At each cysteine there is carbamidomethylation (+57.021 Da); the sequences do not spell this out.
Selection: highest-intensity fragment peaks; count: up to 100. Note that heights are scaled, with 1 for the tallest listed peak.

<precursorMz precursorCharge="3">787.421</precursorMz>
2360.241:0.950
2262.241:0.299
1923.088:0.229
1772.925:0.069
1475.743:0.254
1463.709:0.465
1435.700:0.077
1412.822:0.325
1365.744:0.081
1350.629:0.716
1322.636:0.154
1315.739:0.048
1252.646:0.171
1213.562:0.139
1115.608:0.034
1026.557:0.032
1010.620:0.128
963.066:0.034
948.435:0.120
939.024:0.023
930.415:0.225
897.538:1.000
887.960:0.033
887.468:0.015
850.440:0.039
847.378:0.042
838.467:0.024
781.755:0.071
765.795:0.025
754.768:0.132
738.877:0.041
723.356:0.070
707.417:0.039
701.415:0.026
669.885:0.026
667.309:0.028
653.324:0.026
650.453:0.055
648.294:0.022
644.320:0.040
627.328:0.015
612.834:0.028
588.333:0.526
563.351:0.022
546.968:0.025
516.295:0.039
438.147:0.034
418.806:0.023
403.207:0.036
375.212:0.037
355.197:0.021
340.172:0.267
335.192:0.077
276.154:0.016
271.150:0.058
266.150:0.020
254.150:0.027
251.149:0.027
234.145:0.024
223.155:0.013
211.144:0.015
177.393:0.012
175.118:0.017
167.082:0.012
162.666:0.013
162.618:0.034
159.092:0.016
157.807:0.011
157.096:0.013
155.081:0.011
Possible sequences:
1. RNS(ph)PIAQTPPAHLPVIPGVTSK [secure, 99%]
Elemental formula: C102H171N30O32P | Monoisotopic mass: 2359.2413 Da | Share of listed intensity explained: 83% | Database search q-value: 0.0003 | Residues whose order the peaks leave open: R1-N2, P4-I5, A6-Q7, P9-A11, P14-V15, P17-V19, S21-K22
Matched peaks: 234.145 y2 | 335.192 y3 | 588.333 y6 | 701.415 y7 | 897.538 y9 | 1010.620 y10 | 1412.822 y14 | 1923.088 y19 | 271.150 b2 | 438.147 b3 | 648.294 b5 | 847.378 b7 | 948.435 b8 | 1213.562 b11 | 1350.629 b12 | 1463.709 b13 | 1772.925 b16 | 159.092 y3-H2O++ | 340.172 b3-H3PO4 | 850.440 b8-H3PO4 | 930.415 b8-H2O | 1115.608 b11-H3PO4 | 1252.646 b12-H3PO4 | 667.309 b12-NH3++ | 1365.744 b13-H3PO4 | 723.356 b13-H2O++ | 1322.636 a12 | 754.768 parent-H3PO4+++ | 781.755 parent-NH3+++ | 2360.241 parent | 155.081 internal PG | 157.096 internal GV | 211.144 internal PI | 223.155 internal HL-CO | 251.149 internal HL | 254.150 internal PGV | 266.150 internal PPA | 355.197 internal PGVT | 403.207 internal PPAH | 516.295 internal PPAHL | 563.351 internal PVIPGV

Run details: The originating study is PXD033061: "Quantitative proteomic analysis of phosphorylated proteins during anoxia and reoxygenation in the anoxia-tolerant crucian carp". The specimen is from Carassius carassius. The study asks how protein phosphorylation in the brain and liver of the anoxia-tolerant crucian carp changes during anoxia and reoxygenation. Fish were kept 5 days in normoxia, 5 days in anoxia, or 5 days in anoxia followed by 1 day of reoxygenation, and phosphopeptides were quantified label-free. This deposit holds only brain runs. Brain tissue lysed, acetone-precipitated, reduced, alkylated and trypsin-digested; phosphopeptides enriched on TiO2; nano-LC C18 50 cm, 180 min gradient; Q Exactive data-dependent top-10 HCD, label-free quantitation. The sample: material: brain; extract: phosphopeptides (TiO2 enrichment). Digestion was done with trypsin. The instrument in this experiment was Q Exactive.